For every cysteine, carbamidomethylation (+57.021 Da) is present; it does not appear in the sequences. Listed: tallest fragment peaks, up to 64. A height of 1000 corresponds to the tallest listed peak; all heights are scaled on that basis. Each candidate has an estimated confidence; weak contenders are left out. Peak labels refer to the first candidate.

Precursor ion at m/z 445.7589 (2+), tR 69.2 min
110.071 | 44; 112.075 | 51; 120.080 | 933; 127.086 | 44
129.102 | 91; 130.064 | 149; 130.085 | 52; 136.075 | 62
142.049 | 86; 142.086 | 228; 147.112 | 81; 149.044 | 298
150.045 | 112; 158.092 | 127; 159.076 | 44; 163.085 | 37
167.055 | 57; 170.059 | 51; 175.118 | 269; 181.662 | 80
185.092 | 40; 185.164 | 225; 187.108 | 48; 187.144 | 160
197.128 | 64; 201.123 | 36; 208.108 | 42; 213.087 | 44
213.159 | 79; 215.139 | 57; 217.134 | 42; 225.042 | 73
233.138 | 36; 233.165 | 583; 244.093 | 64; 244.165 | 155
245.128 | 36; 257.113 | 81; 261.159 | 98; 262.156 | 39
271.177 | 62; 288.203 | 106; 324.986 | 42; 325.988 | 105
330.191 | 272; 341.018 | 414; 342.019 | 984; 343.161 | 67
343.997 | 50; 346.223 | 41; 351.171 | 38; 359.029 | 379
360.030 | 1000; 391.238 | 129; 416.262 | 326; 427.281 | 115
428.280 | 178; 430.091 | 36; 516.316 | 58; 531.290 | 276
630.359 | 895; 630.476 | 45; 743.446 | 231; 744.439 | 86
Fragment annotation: 175.118 -> y1 +R; 288.203 -> y2 +I; 416.262 -> y3 +Q; 531.290 -> y4 +D; 630.359 -> y5 +V; 743.446 -> y6 +L; 261.159 -> b2 +FL; 158.092 -> y1-NH3; 271.177 -> y2-NH3; 233.165 -> a2; 343.161 -> int. VDQ; 120.080 -> imm. F
Likeliest peptide: FLVDQIR (confidence 0.99)
Modified residues: none; Precursor mass error: +1.2 ppm; Matched intensity: 37%; Cleavages seen: 6 of 6; From protein: Putative toxin Rv3098A/RVBD_3098A (Rv3098A, V5QRX7); Position in protein: 67-73; Taxon: Mycobacterium tuberculosis; Observed mass: 889.503 Da; Order taken from the database: none

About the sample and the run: Taxonomy: Mycobacterium tuberculosis H37Rv. Proteolysis was carried out with trypsin. Instrument of acquisition: Orbitrap Eclipse.